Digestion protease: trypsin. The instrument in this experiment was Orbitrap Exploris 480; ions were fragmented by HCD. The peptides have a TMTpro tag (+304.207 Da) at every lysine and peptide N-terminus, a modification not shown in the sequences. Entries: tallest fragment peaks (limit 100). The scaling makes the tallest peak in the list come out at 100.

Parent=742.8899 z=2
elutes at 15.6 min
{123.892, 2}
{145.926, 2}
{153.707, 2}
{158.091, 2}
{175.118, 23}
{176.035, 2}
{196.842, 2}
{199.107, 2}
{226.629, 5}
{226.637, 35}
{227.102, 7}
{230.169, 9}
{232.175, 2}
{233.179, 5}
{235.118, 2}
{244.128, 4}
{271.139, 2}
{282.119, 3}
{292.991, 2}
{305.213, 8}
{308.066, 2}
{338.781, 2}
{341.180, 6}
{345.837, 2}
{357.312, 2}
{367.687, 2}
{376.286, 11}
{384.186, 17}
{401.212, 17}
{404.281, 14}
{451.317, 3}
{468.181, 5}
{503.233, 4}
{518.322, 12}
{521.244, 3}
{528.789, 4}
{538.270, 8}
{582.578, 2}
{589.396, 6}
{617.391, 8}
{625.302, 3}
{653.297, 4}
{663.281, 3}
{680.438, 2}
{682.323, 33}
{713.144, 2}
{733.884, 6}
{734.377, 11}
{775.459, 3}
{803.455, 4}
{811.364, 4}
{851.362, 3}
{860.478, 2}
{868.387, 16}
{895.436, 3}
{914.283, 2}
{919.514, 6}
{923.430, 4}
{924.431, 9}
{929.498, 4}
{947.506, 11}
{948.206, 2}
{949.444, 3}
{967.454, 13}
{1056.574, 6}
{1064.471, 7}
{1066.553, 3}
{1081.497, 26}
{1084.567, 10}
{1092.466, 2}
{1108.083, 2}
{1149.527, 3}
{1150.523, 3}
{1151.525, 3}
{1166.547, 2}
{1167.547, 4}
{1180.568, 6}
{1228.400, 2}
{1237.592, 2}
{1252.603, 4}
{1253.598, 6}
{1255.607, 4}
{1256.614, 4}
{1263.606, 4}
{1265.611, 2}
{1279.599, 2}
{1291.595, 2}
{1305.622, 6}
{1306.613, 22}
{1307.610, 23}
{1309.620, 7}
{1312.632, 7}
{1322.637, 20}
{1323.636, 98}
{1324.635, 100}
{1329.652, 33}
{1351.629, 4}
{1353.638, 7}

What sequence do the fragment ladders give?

Given a precursor m/z of 742.8899 and a charge of 2+, the neutral mass equals 1483.765 Da.

From a start of water plus a proton (19.018), the y ions read from the C-terminal end:
y1 175.118: +156.100 = R
y3 401.212: +226.094 = possibly E + P (order not shown)
y4 538.270: +137.058 = H
y5 625.302: +87.032 = S
y6 682.323: +57.021 = G
y7 811.364: +129.041 = E
y8 868.387: +57.023 = G
y9 967.454: +99.067 = V
y10 1081.497: +114.043 = N
From the final y ion to the whole peptide (MH+): 403.28 = V with the terminal +304.21

b ions, from the N-terminus, starting at a proton (1.007):
b1 404.281: +403.274 = V with the terminal +304.21
b2 518.322: +114.041 = N
b3 617.391: +99.069 = V
b ion 803.455: +186.064 = possibly W, or A + D, or E + G (order not shown)
b ion 860.478: +57.023 = G
b ion 947.506: +87.028 = S
b ion 1084.567: +137.061 = H
From the last b ion to the whole peptide (MH+ - H2O): 382.19 = residues not identified by this step

Reading, N- to C-terminus: VNVGEGSH[226.094 Da]R (unresolved stretches are given as masses).

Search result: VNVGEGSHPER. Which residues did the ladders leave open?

- PE: calculated 226.095, observed 226.094
The whole peptide comes to 1483.770 Da, against 1483.765 measured.

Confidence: high
Peak assignments:
- y1, 175.118
- y3, 401.212
- y4, 538.270
- y5, 625.302
- y6, 682.323
- y7, 811.364
- y8, 868.387
- y9, 967.454
- y10, 1081.497
- b1, 404.281
- b2, 518.322
- b3, 617.391
- b5, 803.455
- b6, 860.478
- b7, 947.506
- b8, 1084.567
- y1-NH3, 158.091
- y3-NH3, 384.186
- y4-NH3, 521.244
- y8-NH3, 851.362
- y9-H2O, 949.444
- y10-NH3, 1064.471
- b7-H2O, 929.498
- b8-H2O, 1066.553
- a1, 376.286
- a3, 589.396
- a5, 775.459
- a7, 919.514
- a8, 1056.574
- precursor-H2O++, 733.884
- precursor-NH3++, 734.377
- internal NVG, 271.139
- internal GSH, 282.119
- intact tag, 305.213